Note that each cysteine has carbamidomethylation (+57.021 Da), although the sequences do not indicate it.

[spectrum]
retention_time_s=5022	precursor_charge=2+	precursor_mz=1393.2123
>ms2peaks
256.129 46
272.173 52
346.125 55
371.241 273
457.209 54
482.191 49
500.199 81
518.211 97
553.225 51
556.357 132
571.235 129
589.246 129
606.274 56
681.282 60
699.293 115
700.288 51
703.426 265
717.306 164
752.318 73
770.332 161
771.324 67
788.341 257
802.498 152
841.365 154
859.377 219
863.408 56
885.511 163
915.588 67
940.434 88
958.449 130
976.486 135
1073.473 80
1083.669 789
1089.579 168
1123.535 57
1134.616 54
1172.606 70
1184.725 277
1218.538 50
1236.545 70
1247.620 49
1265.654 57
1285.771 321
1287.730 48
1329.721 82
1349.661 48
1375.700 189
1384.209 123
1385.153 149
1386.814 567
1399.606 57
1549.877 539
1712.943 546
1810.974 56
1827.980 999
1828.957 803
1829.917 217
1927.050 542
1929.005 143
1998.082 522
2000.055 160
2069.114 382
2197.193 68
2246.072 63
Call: ATTEDAQAAVDYYTTTPALVFGKPVR
Confidence: near certain, 99%
Calculated monoisotopic mass: 2784.3970 Da
Precursor error: +4.7 ppm
Intensity explained: 74%
Backbone bonds with an ion: 17 of 25
From protein: Matrin-3 (MATR3, P43243)
Residues: 442-467
Taxon: Homo sapiens
Peptide ends: one end was not made by the enzyme
Fragment ions: {"256.129": "b3-H2O", "346.125": "internal TED", "371.241": "y3", "500.199": "b5-H2O", "518.211": "b5", "556.357": "y5", "571.235": "b6-H2O", "589.246": "b6", "699.293": "b7-H2O", "700.288": "b7-NH3", "703.426": "y6", "717.306": "b7", "770.332": "b8-H2O", "771.324": "b8-NH3", "788.341": "b8", "802.498": "y7", "841.365": "b9-H2O", "859.377": "b9", "915.588": "y8", "940.434": "b10-H2O", "958.449": "b10", "1073.473": "b11", "1083.669": "y10", "1134.616": "y21++", "1184.725": "y11", "1218.538": "b12-H2O", "1236.545": "b12", "1247.620": "b24-H2O++", "1285.771": "y12", "1384.209": "p-H2O++", "1386.814": "y13", "1399.606": "b13", "1549.877": "y14", "1712.943": "y15", "1827.980": "y16", "1927.050": "y17", "1998.082": "y18", "2069.114": "y19", "2197.193": "y20"}

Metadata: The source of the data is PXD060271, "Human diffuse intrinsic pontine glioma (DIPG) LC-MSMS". Taxonomy: Homo sapiens. The sample: material: cells; extract: anti-Flag immunoprecipitation. For digestion, trypsin was used. The fragmentation method was HCD, and the measurements were made on Q Exactive HF.